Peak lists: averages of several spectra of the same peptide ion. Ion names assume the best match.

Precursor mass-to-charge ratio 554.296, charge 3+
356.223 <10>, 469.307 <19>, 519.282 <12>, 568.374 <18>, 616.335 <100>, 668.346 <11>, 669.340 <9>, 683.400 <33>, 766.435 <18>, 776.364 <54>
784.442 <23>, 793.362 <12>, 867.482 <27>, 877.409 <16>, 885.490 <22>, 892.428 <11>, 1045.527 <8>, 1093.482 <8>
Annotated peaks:
ion	m/z
b3	356.223
b4	469.307
y4	519.282
b5	568.374
y5	616.335
b6	683.400
b7-H2O	766.435
y6	776.364
b7	784.442
b8-H2O	867.482
y7	877.409
b8	885.490
b9	1045.527
y9	1093.482
Candidate: KVQIVDTTC(cam)PWVSK
Probability correct: 0.99
Lower-ranked matches: none
Modifications: carbamidomethylation on C9
Intensity explained: 90%
Bonds covered: 8 of 13

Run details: The analysed material came from Zea mays. Acquired with CID fragmentation.